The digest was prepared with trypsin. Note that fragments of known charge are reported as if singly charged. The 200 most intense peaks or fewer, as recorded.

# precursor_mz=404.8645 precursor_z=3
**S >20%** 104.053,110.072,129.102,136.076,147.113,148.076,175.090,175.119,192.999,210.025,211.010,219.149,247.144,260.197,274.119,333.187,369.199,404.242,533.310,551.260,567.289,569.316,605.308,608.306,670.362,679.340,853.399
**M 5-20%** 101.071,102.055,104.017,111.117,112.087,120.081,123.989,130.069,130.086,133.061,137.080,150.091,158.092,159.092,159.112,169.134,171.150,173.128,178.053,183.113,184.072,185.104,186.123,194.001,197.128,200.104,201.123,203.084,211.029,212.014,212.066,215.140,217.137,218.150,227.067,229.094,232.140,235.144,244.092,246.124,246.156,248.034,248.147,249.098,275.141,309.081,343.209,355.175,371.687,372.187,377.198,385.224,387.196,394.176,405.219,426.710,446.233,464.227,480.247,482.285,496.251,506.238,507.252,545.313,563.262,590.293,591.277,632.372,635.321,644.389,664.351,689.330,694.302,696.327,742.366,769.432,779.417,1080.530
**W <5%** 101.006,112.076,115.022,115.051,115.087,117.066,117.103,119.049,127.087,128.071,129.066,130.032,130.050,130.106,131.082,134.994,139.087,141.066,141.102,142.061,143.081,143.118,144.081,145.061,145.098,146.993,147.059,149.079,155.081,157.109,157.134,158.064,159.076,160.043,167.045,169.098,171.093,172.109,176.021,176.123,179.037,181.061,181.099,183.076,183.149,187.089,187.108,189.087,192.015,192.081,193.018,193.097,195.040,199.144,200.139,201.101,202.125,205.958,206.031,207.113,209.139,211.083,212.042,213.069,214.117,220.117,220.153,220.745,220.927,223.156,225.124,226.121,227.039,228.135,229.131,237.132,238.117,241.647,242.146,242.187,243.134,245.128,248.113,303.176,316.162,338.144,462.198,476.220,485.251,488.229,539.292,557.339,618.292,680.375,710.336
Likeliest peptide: DQVQHVEMAR [0.90]
Calculated monoisotopic mass: 1211.5717 Da | Precursor error: -0.0 ppm
Matched peaks:
175.119,y_1
246.156,y_2
377.198,y_3
506.238,y_4
605.308,y_5
742.366,y_6
371.687,y_6++
485.251,y_8++
244.092,b_2
157.109,y_1-H2O
158.092,y_1-NH3
229.131,y_2-NH3
488.229,y_4-H2O
853.399,y_7-NH3
426.710,y_7-H2O++
1080.530,y_9-NH3
227.067,b_2-NH3
689.330,b_6-H2O
101.071,immonium Q
102.055,immonium E
104.053,immonium M
110.072,immonium H
112.087,immonium R-NH3
176.123,y_1 isotope
372.187,y_6++ isotope